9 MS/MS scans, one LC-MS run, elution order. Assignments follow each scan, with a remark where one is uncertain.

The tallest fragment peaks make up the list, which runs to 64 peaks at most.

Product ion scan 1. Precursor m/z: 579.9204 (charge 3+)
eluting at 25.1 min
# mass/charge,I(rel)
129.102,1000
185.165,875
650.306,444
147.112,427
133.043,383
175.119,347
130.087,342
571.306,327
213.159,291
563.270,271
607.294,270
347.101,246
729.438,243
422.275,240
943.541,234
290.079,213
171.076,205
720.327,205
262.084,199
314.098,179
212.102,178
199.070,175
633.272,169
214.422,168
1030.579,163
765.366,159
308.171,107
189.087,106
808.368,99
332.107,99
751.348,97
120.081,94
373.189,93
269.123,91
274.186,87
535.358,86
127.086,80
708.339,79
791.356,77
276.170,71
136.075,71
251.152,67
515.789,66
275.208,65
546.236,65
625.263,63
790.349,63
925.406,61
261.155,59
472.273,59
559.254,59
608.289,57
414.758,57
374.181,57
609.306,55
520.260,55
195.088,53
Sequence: VIC[Carbamidomethyl]EGPNC[Carbamidomethyl]GTSGC[Carbamidomethyl]K[Carbamyl]R - good
Modifications: carbamidomethylation on C3, carbamidomethylation on C8, carbamidomethylation on C13 and carbamylation on K14 | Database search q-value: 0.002 | Residues the ladder does not order: V1-I2, E4-G5, P6-C8, G12-K14
Peak identities: y_1 +R (175.119) | y_4 +GC[Carbamidomethyl]K[Carbamyl] (563.270) | y_5 +S (650.306) | y_6 +T (751.348) | y_7 +G (808.368) | b_2 +VI (213.159) | b_3 +C[Carbamidomethyl] (373.189) | b_5 +EG (559.254) | y_4-NH3 (546.236) | y_5-NH3 (633.272) | y_7-H2O (790.349) | y_7-NH3 (791.356) | a_2 (185.165) | GPN internal (269.123) | C[Carbamidomethyl]EG internal (347.101) | imm. C(cam) (133.043)

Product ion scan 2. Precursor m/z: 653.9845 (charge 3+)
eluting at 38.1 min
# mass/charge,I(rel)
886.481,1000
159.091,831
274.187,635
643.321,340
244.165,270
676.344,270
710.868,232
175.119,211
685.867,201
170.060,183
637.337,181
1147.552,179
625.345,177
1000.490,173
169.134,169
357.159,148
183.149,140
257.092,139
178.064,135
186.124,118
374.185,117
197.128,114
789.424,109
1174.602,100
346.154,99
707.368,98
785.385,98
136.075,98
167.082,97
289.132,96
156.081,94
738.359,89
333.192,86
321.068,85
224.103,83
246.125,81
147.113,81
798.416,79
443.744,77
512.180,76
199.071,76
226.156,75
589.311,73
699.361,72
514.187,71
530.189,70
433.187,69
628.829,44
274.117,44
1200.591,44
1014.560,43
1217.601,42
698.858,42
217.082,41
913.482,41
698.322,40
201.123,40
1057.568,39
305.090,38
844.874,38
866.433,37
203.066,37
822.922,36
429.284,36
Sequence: WSGSEPVC[Carbamidomethyl]K[Carbamyl]PISC[Carbamidomethyl]GKPK - fair
Peak identities: y_1 +K (147.113) | y_2 +P (244.165) | y_4 +GK (429.284) | y_5 +C[Carbamidomethyl] (589.311) | y_6 +S (676.344) | y_7 +I (789.424) | y_8 +P (886.481) | y_8++ (443.744) | y_9 +K[Carbamyl] (1057.568) | y_10 +C[Carbamidomethyl] (1217.601) | y_12++ +PV (707.368) | b_2 +WS (274.117) | y_2-H2O (226.156) | y_10-NH3 (1200.591) | y_12-NH3++ (698.858) | a_2 (246.125) | SC[Carbamidomethyl]G internal (305.090) | C[Carbamidomethyl]GK internal (346.154) | PVC[Carbamidomethyl] internal (357.159) | SC[Carbamidomethyl]GK internal (433.187) | PISC[Carbamidomethyl]GK internal (643.321) | imm. W (159.091)

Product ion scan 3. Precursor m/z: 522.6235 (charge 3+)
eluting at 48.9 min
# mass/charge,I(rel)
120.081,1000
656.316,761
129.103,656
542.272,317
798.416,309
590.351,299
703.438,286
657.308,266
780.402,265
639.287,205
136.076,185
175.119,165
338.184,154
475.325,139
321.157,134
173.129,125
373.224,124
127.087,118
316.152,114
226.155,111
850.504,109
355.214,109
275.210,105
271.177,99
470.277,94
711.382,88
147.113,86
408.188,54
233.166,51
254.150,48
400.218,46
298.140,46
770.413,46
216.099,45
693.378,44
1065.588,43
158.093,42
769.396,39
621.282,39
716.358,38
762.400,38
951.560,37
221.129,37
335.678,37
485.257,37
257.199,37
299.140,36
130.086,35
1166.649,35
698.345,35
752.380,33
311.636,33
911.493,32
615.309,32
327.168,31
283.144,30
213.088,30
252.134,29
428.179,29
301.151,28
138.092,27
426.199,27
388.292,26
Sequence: [Carbamyl]-VKETNTFIDSLKK - tentative; alternatively VK[Carbamyl]ETNTFIDSLKK - speculative
Same sequence; the site is what is uncertain.
Peak identities for the first candidate: y_1 +K (147.113) | y_2 +K (275.210) | y_3 +L (388.292) | y_4 +S (475.325) | y_5 +D (590.351) | y_6 +I (703.438) | y_7 +F (850.504) | y_8 +T (951.560) | y_9 +N (1065.588) | y_10 +T (1166.649) | b_2 +[Carbamyl]-VK (271.177) | b_3 +E (400.218) | b_5 +TN (615.309) | b_6 +T (716.358) | y_1-H2O (129.103) | y_1-NH3 (130.086) | y_2-H2O (257.199) | b_2-NH3 (254.150) | b_2-H2O++ (127.087) | b_6-H2O (698.345) | IDS-H2O internal (298.140) | IDS internal (316.152) | imm. F (120.081)

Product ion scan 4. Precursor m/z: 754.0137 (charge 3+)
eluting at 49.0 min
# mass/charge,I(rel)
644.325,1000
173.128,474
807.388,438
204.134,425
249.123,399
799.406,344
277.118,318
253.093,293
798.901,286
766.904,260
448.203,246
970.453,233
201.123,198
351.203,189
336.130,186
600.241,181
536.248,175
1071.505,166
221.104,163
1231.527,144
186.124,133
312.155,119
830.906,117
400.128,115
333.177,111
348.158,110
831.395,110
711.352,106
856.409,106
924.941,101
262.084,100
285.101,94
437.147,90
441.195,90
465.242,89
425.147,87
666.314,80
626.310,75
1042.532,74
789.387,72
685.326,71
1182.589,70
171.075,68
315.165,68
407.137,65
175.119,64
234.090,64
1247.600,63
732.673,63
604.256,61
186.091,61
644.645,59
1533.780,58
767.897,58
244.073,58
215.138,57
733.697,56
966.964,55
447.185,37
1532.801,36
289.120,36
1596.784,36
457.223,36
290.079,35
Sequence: SIM[Oxidation]HDPM[Dioxidation]AMRPFLGYNFGK - speculative; alternatively SIM[Oxidation]HDPMAM[Dioxidation]RPFLGYNFGK - speculative
Same sequence; the site is what is uncertain.
Peak identities for the first candidate: y_2 +GK (204.134) | y_3 +F (351.203) | y_4 +N (465.242) | y_6 +GY (685.326) | y_9 +PFL (1042.532) | y_14++ (830.906) | b_2 +SI (201.123) | b_3 +M[Oxidation] (348.158) | b_5 +HD (600.241) | y_2-H2O (186.124) | b_5-CH4SO (536.248) | a_2 (173.128) | M[Oxidation]HD internal (400.128)

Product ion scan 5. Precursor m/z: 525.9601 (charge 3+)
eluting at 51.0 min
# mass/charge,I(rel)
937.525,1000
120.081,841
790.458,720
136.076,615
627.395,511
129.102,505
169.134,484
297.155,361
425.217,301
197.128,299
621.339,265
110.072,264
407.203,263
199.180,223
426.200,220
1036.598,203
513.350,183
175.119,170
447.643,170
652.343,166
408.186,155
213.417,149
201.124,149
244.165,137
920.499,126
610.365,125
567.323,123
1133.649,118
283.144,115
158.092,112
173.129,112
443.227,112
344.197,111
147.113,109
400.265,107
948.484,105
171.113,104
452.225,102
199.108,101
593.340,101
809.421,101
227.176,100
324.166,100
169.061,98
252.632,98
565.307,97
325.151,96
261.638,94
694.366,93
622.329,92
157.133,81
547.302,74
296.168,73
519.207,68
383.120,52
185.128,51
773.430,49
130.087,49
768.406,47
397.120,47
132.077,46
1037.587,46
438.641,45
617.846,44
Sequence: none found

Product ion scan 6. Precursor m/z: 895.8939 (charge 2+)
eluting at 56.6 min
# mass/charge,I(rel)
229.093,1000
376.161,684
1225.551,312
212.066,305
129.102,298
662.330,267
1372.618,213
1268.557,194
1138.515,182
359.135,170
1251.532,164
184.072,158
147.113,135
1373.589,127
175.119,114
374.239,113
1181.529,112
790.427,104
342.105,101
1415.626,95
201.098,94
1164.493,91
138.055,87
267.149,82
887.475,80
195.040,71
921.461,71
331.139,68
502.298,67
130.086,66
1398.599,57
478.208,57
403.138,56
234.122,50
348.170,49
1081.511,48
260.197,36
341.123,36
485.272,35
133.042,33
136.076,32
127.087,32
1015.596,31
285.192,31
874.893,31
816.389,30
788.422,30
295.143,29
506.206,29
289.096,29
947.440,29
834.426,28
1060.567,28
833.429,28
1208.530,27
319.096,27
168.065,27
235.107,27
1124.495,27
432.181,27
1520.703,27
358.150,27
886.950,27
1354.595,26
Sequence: NNFFSGC[Carbamidomethyl]MK[Carbamyl]C[Carbamidomethyl]QNLK - good
Modifications: carbamidomethylation on C7, carbamylation on K9 and carbamidomethylation on C10 | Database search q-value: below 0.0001 | Residues the ladder does not order: C7-M8
Peak identities: y_1 +K (147.113) | y_2 +L (260.197) | y_3 +N (374.239) | y_4 +Q (502.298) | y_5 +C[Carbamidomethyl] (662.330) | y_6 +K[Carbamyl] (833.429) | y_8 +C[Carbamidomethyl]M (1124.495) | y_9 +G (1181.529) | y_10 +S (1268.557) | y_11 +F (1415.626) | b_2 +NN (229.093) | b_3 +F (376.161) | y_1-H2O (129.102) | y_1-NH3 (130.086) | y_4-NH3 (485.272) | y_7-NH3 (947.440) | y_9-NH3 (1164.493) | y_10-NH3 (1251.532) | y_11-NH3 (1398.599) | b_2-NH3 (212.066) | b_3-H2O (358.150) | b_3-NH3 (359.135) | b_4-NH3 (506.206) | a_2 (201.098) | a_3 (348.170) | FS internal (235.107) | FF-CO internal (267.149) | C[Carbamidomethyl]Q internal (289.096) | FF internal (295.143) | C[Carbamidomethyl]QN internal (403.138) | imm. C(cam) (133.042) | y_6 isotope (834.426)

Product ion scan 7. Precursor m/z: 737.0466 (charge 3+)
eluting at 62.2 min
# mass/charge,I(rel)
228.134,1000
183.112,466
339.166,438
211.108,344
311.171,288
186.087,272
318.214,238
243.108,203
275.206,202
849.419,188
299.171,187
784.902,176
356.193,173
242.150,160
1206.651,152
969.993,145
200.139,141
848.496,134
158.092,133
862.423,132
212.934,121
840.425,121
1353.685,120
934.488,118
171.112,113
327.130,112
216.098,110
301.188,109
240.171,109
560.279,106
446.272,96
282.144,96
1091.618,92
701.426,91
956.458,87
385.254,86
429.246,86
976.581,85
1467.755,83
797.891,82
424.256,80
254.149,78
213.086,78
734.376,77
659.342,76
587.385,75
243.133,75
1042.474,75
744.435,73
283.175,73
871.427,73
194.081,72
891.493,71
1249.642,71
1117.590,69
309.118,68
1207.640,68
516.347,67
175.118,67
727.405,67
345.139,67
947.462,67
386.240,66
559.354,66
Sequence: unknown

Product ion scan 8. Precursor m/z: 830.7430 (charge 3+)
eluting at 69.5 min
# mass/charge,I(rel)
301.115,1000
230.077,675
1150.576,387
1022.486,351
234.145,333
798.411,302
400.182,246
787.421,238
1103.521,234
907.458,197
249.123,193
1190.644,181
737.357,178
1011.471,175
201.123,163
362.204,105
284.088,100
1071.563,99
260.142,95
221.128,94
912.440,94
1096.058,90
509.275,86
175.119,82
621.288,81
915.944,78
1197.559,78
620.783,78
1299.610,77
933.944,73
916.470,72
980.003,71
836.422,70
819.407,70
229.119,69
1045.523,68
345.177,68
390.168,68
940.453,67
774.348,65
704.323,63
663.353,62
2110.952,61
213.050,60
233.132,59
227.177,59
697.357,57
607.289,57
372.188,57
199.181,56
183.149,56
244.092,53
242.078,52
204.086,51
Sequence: NDAVMKDITDHVKDAVNNFQSK with an M+1 precursor - firm
Modifications: none | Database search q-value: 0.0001 | Residues the ladder does not order: N1-D2, I8-D10, S21-K22
Peak identities: y_2 +SK (234.145) | y_3 +Q (362.204) | y_4 +F (509.275) | y_6 +NN (737.357) | y_7 +V (836.422) | y_8 +A (907.458) | y_9 +D (1022.486) | y_10 +K (1150.576) | y_16++ (915.944) | y_17++ +K (980.003) | y_18++ +M (1045.523) | b_2 +ND (230.077) | b_3 +A (301.115) | b_4 +V (400.182) | b_7 +MKD (774.348) | b_10 +ITD (1103.521) | b_11++ +H (620.783) | b_17++ (933.944) | y_3-NH3 (345.177) | y_7-NH3 (819.407) | b_2-NH3 (213.050) | b_3-NH3 (284.088) | b_19-NH3 (2110.952) | a_4 (372.188) | DI-CO internal (201.123) | DI internal (229.119) | MK internal (260.142) | b_11++ isotope (621.288)

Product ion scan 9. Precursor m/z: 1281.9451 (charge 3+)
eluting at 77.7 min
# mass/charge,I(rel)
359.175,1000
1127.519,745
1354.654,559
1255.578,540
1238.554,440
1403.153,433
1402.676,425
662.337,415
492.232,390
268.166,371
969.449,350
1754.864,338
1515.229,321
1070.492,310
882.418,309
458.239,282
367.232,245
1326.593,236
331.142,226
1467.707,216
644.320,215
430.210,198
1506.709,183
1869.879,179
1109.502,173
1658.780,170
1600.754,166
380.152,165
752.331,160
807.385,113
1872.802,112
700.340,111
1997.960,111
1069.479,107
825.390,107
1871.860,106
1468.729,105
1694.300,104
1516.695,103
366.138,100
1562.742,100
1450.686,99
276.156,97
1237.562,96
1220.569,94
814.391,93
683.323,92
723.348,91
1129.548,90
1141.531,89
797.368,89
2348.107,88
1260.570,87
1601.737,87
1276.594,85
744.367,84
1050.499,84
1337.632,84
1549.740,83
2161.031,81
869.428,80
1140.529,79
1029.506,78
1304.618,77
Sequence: VVC[Carbamidomethyl]VANGNPQPVFNWYKDGTEIVQGTSGYGLSEEK with an M+1 precursor - fair; alternatively VVC[Carbamidomethyl]VAN[Deamidated]GNPQPVFNWYKDGTEIVQGTSGYGLSEEK - speculative
The 1 Da shift has two readings: isotope or deamidation.
Peak identities for the first candidate: y_2 +EK (276.156) | y_4 +SE (492.232) | y_6 +GL (662.337) | y_7 +Y (825.390) | y_8 +G (882.418) | y_9 +S (969.449) | y_10 +T (1070.492) | y_11 +G (1127.519) | y_12 +Q (1255.578) | y_13 +V (1354.654) | y_14 +I (1467.707) | y_17 +GTE (1754.864) | y_18 +D (1869.879) | y_19 +K (1997.960) | y_20 +Y (2161.031) | y_23++ +FNW (1304.618) | y_25++ +PV (1402.676) | y_27++ +PQ (1515.229) | y_29++ +GN (1600.754) | b_3 +VVC[Carbamidomethyl] (359.175) | b_4 +V (458.239) | b_7 +ANG (700.340) | b_8 +N (814.391) | y_6-H2O (644.320) | y_7-H2O (807.385) | y_11-H2O (1109.502) | y_12-H2O (1237.562) | y_12-NH3 (1238.554) | y_13-NH3 (1337.632) | y_14-NH3 (1450.686) | y_17-NH3++ (869.428) | y_27-NH3++ (1506.709) | b_7-NH3 (683.323) | b_8-NH3 (797.368) | C[Carbamidomethyl]VA internal (331.142) | VC[Carbamidomethyl]VA internal (430.210)

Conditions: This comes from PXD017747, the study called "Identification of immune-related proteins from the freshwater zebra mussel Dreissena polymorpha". Sample origin: Dreissena polymorpha. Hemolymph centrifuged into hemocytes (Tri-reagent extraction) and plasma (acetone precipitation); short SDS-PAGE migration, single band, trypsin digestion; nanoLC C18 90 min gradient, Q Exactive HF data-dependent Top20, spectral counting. Digested with trypsin. The peptides were measured on Q Exactive HF.